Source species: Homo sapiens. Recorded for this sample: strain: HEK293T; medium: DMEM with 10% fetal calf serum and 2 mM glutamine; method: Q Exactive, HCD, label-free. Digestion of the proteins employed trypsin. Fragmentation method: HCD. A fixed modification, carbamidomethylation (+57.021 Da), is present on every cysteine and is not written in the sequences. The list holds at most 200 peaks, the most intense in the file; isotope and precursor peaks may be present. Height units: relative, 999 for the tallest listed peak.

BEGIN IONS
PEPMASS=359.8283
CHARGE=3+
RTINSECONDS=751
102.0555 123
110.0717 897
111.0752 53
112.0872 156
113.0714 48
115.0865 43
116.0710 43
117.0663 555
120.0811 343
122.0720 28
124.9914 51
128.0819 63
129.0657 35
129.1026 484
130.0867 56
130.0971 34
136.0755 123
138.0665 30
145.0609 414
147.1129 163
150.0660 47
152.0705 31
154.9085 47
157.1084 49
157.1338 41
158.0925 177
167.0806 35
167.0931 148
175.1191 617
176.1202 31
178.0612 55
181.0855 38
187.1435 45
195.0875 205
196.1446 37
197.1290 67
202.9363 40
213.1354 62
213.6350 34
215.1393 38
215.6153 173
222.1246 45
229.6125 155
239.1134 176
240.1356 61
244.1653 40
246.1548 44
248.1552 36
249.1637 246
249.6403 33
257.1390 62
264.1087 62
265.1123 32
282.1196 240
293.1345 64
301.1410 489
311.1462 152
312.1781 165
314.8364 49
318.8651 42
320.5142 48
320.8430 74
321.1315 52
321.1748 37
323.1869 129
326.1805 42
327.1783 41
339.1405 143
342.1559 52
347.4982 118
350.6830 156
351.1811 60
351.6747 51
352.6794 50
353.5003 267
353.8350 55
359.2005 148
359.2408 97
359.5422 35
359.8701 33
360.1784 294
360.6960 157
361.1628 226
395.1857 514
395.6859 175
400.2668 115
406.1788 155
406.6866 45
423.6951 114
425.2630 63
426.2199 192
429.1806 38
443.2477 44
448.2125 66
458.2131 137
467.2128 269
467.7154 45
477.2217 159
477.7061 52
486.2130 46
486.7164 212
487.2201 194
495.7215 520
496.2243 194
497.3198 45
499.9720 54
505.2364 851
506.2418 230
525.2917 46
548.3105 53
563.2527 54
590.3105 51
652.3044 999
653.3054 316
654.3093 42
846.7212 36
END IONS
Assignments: y1 +R at 175.1191 | y4 +SGE at 448.2125 | y5 +G at 505.2364 | y6 +F at 652.3044 | y7²⁺ +H at 395.1857 | y8²⁺ +G at 423.6951 | y9²⁺ +S at 467.2128 | y10²⁺ +G at 495.7215 | b2 +SG at 145.0609 | y1-H2O at 157.1084 | y1-NH3 at 158.0925 | y10-H2O²⁺ at 486.7164 | a2 at 117.0663 | internal-GH-CO at 167.0931 | internal-GH at 195.0875 | internal-SGH-H2O at 264.1087 | internal-SGH at 282.1196 | internal-GSGH at 339.1405 | internal-GHF at 342.1559 | Imm-E at 102.0555 | Imm-H at 110.0717 | Imm-R-NH3 at 112.0872 | Imm-F at 120.0811 | Imm-H M+1 at 111.0752 | y1 M+1 at 176.1202 | y7²⁺ M+1 at 395.6859 | y9²⁺ M+1 at 467.7154 | y10-H2O²⁺ M+1 at 487.2201 | y10²⁺ M+1 at 496.2243 | y5 M+1 at 506.2418 | y6 M+1 at 653.3054 | y6 M+2 at 654.3093
Rank 1: SGSGHFGSGER, probability 99%
Modifications: none
Monoisotopic mass: 1076.4635 Da
Precursor mass error: -0.4 ppm
Explained intensity: 55%
Cleavages seen: 8 of 10
Observed mass: 1076.463 Da